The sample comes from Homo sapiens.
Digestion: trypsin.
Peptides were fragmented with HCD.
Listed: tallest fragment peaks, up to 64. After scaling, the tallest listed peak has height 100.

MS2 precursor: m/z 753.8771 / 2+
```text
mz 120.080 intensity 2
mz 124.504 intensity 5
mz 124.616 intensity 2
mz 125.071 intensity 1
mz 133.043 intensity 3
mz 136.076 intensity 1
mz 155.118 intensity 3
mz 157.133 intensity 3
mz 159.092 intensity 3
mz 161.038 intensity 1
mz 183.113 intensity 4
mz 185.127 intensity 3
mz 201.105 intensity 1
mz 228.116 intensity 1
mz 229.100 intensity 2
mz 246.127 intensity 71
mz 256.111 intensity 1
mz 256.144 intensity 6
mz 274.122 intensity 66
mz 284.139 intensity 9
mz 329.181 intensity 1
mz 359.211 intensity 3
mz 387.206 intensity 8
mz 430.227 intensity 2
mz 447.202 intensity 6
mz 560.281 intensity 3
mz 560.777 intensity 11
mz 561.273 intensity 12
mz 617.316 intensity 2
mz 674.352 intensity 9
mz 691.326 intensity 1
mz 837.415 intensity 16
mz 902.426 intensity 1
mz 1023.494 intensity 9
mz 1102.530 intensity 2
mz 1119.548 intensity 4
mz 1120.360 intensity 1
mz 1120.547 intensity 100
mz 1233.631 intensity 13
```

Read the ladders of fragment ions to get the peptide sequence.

The precursor ion (m/z 753.8771, charge 2+) has a neutral mass of 1505.740 Da.

y series, reading in from the C-terminus, initial value water plus a proton (19.018):
y1 185.127: +166.109 = R(+10.01)
y3 329.181: +144.054 = a gap that fits G + S (order open)
y4 430.227: +101.046 = T
y5 561.273: +131.046 = M
y6 674.352: +113.079 = L/I
y7 837.415: +163.063 = Y
y8 1023.494: +186.079 = W
y9 1120.547: +97.053 = P
y10 1233.631: +113.084 = L/I
Delta mass, final y ion to intact peptide (MH+): 273.12 = a gap that fits C(+57.02) + L/I, or S + W (order open)

The b-ion series, read from the N-terminus, with a start of 1.007 (one proton):
b2 274.122: +273.115 = a gap that fits C(+57.02) + L/I, or S + W (order open)
b3 387.206: +113.084 = L/I

Result: {273.115}LPWYLMT{144.054}R[Label:13C(6)15N(4)], incomplete where a mass is shown. L = Leu or Ile.

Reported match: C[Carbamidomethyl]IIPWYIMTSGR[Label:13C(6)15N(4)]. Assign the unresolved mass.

- C[Carbamidomethyl]I: calculated 273.115, observed 273.115
- SG: calculated 144.053, observed 144.054
Its calculated mass is 1505.740 Da, and the precursor gives 1505.740.

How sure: firm, 99%
What each peak is: a1+ at 133.043, Imm-Y at 136.076, Imm-W at 159.092, y1+ at 185.127, a2+ at 246.127, b2-H2O+ at 256.111, internal PW-CO at 256.144, b2+ at 274.122, internal PW at 284.139, y3+ at 329.181, a3+ at 359.211, b3+ at 387.206, y4+ at 430.227, internal PWY at 447.202, internal IPWY at 560.281, y9++ at 560.777, y5+ at 561.273, y10++ at 617.316, y6+ at 674.352, internal PWYIM at 691.326, y7+ at 837.415, y8+ at 1023.494, y9-H2O+ at 1102.530, y9+ at 1120.547, y10+ at 1233.631